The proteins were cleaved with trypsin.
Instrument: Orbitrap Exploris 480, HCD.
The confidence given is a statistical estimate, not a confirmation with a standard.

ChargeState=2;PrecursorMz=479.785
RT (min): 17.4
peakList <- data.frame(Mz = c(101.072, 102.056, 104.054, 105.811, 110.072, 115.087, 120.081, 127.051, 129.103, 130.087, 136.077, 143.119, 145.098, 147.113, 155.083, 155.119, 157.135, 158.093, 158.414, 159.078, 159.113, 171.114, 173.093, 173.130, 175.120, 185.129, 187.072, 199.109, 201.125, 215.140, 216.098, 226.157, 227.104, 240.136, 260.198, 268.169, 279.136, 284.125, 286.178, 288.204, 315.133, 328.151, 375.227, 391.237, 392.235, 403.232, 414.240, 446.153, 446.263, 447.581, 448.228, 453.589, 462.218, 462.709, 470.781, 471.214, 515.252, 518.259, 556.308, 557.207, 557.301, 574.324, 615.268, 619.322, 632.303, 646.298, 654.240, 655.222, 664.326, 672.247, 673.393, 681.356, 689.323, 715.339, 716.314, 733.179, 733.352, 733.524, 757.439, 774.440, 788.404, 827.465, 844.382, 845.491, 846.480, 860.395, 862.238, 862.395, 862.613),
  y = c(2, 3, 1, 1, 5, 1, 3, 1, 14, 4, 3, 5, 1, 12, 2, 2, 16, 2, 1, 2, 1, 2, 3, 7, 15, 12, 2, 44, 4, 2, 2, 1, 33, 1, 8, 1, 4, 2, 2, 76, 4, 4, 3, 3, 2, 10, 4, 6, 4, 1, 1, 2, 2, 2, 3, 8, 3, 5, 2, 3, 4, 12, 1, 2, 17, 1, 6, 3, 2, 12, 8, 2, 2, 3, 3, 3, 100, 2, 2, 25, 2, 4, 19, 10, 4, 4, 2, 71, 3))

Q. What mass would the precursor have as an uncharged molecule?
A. Applying (m/z − 1.00728) × 2 yields 957.555 Da.

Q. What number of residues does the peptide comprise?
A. The peptide has 9 residues.

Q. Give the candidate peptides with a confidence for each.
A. {"LATVQADLK": "very strong, 99%"}

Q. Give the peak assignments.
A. 147.113 (y(1)); 260.198 (y(2)); 375.227 (y(3)); 446.263 (y(4)); 574.324 (y(5)); 673.393 (y(6)); 774.440 (y(7)); 185.129 (b(2)); 286.178 (b(3)); 129.103 (y(1)-H2O); 130.087 (y(1)-NH3); 556.308 (y(5)-H2O); 557.301 (y(5)-NH3); 827.465 (y(8)-H2O); 414.240 (y(8)-H2O++); 268.169 (b(3)-H2O); 681.356 (b(7)-H2O); 157.135 (a(2)); 470.781 (p-H2O++); 101.072 (immonium Q)

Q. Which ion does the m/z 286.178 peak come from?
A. The signal at m/z 286.178 is annotated b(3): the first 3 residues (LAT), charge 1+.

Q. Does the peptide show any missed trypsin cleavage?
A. It has none.

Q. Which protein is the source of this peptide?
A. D-alanyl-D-alanine dipeptidase (C3Y92_17910, A0A4P6HQF1, Solidesulfovibrio carbinolicus), residues 81 to 89.

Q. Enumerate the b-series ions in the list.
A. b2 and b3.